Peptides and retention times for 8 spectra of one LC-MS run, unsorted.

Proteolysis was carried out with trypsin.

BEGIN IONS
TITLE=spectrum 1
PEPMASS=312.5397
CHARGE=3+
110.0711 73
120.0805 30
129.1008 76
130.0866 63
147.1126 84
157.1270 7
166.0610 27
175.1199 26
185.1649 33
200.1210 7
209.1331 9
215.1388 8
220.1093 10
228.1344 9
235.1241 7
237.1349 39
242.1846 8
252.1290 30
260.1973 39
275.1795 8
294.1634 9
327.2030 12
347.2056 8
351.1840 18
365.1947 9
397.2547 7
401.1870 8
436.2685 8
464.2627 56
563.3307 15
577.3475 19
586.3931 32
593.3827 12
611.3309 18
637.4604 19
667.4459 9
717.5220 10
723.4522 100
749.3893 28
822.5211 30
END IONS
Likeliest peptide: IVHNLVLK
Certainty: 0.99
Annotated peaks: 110.0711 = Imm-H; 129.1008 = y1-H2O+; 130.0866 = y1-NH3+; 147.1126 = y1+; 185.1649 = a2+; 228.1344 = internal NL; 237.1349 = internal VH; 242.1846 = y2-H2O+; 260.1973 = y2+; 327.2030 = internal NLV; 365.1947 = internal HNL; 436.2685 = a4+; 464.2627 = b4+; 577.3475 = b5+; 586.3931 = y5+; 723.4522 = y6+; 822.5211 = y7+
tR = 9.2 min

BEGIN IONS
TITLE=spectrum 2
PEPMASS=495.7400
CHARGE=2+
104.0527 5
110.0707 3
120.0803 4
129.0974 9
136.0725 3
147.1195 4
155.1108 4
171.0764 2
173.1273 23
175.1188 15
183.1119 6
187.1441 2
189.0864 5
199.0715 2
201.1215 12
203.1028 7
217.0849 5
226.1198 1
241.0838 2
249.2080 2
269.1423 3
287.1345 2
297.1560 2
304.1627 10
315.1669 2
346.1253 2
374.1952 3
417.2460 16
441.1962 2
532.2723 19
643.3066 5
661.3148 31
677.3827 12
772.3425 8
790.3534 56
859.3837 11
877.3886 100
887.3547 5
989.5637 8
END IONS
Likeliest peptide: LSEEDIER
Certainty: 0.99
Annotated peaks: 173.1273 = a2+; 175.1188 = y1+; 183.1119 = b2-H2O+; 201.1215 = b2+; 287.1345 = y2-NH3+; 304.1627 = y2+; 346.1253 = internal SEE; 417.2460 = y3+; 441.1962 = b4-H2O+; 532.2723 = y4+; 643.3066 = y5-H2O+; 661.3148 = y5+; 772.3425 = y6-H2O+; 790.3534 = y6+; 859.3837 = y7-H2O+; 877.3886 = y7+
tR = 8.0 min

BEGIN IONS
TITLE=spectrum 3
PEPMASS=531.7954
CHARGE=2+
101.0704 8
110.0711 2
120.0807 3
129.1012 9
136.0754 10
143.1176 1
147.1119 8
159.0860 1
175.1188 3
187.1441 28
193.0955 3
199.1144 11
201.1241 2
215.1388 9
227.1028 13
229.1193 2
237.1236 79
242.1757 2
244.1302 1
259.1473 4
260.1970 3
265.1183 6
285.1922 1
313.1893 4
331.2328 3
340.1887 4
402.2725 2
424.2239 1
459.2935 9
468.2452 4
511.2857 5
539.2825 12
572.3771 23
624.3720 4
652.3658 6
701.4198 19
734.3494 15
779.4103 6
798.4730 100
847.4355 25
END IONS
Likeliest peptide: TYPELGAALK
Certainty: 0.99
Annotated peaks: 129.1012 = y1-H2O+; 136.0754 = Imm-Y; 147.1119 = y1+; 227.1028 = internal PE; 237.1236 = a2+; 260.1970 = y2+; 265.1183 = b2+; 313.1893 = internal LGAA; 331.2328 = y3+; 340.1887 = internal PEL; 402.2725 = y4+; 459.2935 = y5+; 468.2452 = internal PELGA; 539.2825 = internal PELGAA; 572.3771 = y6+; 701.4198 = y7+; 798.4730 = y8+
tR = 26.8 min

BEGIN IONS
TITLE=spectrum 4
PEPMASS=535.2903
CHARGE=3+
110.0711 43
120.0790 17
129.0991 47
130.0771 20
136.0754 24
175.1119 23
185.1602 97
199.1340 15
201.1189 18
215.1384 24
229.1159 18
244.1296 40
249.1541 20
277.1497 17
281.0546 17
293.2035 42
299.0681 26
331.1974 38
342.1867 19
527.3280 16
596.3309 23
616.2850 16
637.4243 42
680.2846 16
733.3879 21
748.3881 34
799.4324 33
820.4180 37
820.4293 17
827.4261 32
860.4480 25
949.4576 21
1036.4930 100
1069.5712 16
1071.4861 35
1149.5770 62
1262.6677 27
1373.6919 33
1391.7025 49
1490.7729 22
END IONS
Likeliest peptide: IVELLSESHNAHVR
Certainty: 0.99
Annotated peaks: 110.0711 = Imm-H; 596.3309 = y5+; 733.3879 = y6+; 820.4180 = y7+; 949.4576 = y8+; 1036.4930 = y9+; 1149.5770 = y10+; 1262.6677 = y11+; 1373.6919 = y12-H2O+; 1391.7025 = y12+; 1490.7729 = y13+
tR = 12.5 min

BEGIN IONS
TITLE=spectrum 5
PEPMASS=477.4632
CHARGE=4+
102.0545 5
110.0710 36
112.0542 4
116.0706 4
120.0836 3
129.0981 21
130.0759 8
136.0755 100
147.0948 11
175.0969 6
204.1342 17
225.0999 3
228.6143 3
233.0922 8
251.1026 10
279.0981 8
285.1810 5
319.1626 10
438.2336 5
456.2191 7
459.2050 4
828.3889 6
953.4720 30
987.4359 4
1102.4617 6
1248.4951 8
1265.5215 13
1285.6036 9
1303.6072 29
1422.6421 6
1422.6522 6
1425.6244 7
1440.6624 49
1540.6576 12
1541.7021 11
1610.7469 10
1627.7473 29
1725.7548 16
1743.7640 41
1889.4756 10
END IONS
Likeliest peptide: YDSTHGRFDGEVSHDGK
Certainty: 0.99
Annotated peaks: 102.0545 = Imm-E; 110.0710 = Imm-H; 120.0836 = Imm-F; 136.0755 = Imm-Y; 204.1342 = y2+; 225.0999 = internal SH; 228.6143 = y4++; 251.1026 = a2+; 279.0981 = b2+; 319.1626 = y3+; 456.2191 = y4+; 828.3889 = y8+; 1248.4951 = b11-NH3+; 1265.5215 = b11+; 1285.6036 = y12-H2O+; 1303.6072 = y12+; 1422.6522 = y13-H2O+; 1440.6624 = y13+; 1541.7021 = y14+; 1610.7469 = y15-H2O+; 1725.7548 = y16-H2O+; 1743.7640 = y16+
tR = 5.5 min

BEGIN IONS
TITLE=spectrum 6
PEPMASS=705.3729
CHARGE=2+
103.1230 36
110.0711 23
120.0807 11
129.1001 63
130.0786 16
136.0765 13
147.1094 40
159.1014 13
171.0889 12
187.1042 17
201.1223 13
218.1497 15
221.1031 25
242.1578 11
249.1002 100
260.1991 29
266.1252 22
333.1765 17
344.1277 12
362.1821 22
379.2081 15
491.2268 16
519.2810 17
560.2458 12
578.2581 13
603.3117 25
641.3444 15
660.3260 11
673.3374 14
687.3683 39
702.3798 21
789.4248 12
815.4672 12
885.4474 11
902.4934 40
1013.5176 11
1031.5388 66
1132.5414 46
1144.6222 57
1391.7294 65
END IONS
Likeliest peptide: QHIESLVNNDIK
Certainty: 0.99
Annotated peaks: 110.0711 = Imm-H; 201.1223 = internal SL; 249.1002 = b2-NH3+; 260.1991 = y2+; 266.1252 = b2+; 362.1821 = b3-NH3+; 379.2081 = b3+; 491.2268 = b4-NH3+; 578.2581 = b5-NH3+; 603.3117 = y5+; 641.3444 = y11++; 702.3798 = y6+; 789.4248 = b7-H2O+; 815.4672 = y7+; 902.4934 = y8+; 1031.5388 = y9+; 1132.5414 = b10-H2O+; 1144.6222 = y10+
tR = 13.2 min

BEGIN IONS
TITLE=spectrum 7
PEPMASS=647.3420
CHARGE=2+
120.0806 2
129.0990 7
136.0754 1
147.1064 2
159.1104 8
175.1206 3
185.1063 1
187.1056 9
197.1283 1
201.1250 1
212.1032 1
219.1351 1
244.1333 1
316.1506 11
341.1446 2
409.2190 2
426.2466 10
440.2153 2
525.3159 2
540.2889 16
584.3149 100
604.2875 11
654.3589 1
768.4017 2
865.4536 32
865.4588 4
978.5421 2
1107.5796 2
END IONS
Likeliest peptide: SVEIPNEVPPGR
Certainty: 0.99
Annotated peaks: 159.1104 = a2+; 175.1206 = y1+; 187.1056 = b2+; 316.1506 = b3+; 341.1446 = internal PNE; 409.2190 = y4-NH3+; 426.2466 = y4+; 440.2153 = internal PNEV; 525.3159 = y5+; 654.3589 = y6+; 768.4017 = y7+; 865.4536 = y8+; 978.5421 = y9+; 1107.5796 = y10+
tR = 19.9 min

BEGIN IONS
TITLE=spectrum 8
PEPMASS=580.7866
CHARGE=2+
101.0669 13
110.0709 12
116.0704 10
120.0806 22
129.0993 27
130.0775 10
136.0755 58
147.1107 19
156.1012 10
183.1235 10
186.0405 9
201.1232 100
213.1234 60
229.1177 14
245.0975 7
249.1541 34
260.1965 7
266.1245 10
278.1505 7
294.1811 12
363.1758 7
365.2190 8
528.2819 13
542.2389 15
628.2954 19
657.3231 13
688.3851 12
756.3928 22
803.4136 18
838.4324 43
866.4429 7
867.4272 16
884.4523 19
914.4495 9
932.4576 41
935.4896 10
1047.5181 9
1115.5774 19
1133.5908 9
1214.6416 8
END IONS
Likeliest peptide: DIEDADELIK
Certainty: 0.99
Annotated peaks: 147.1107 = y1+; 201.1232 = a2+; 229.1177 = b2+; 260.1965 = y2+; 688.3851 = y6+; 803.4136 = y7+; 914.4495 = y8-H2O+; 932.4576 = y8+
tR = 33.9 min